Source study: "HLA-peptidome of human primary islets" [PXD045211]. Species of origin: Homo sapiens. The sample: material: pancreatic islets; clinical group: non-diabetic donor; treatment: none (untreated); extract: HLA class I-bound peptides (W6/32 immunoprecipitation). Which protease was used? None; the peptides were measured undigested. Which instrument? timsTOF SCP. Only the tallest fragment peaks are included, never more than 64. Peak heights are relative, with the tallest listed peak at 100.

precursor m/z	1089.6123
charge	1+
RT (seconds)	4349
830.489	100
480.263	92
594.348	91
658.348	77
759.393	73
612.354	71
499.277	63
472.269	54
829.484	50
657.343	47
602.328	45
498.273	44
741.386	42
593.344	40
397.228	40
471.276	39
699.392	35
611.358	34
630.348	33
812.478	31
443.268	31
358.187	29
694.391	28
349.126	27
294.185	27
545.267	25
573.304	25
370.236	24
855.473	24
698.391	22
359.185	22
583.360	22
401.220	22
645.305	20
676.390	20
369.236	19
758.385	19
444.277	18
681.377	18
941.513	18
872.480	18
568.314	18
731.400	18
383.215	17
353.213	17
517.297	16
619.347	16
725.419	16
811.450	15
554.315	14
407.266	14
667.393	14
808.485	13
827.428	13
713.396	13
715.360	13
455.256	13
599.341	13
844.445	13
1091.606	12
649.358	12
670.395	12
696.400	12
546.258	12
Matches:
  M[Oxidation]LPLWTLSL | very likely, 90%
Modified residues: oxidation on M1
Chemical formula: C52H84N10O13S
Monoisotopic mass: 1088.5940 Da
Precursor mass error: +10.1 ppm
Bonds covered: 5 of 8
Protein's organism: Homo sapiens
Precursor neutral mass: 1088.605 Da
Stretches of unproven order: M1-L2, L7-L9
Annotated peaks:
mz,ion
829.484,y7
657.343,b5
593.344,b5-CH4SO
471.276,b4
443.268,a4
358.187,b3
694.391,b6-CH4SO
294.185,b3-CH4SO
758.385,b6
444.277,a4 iso1
619.347,y5
811.450,y7-H2O
407.266,b4-CH4SO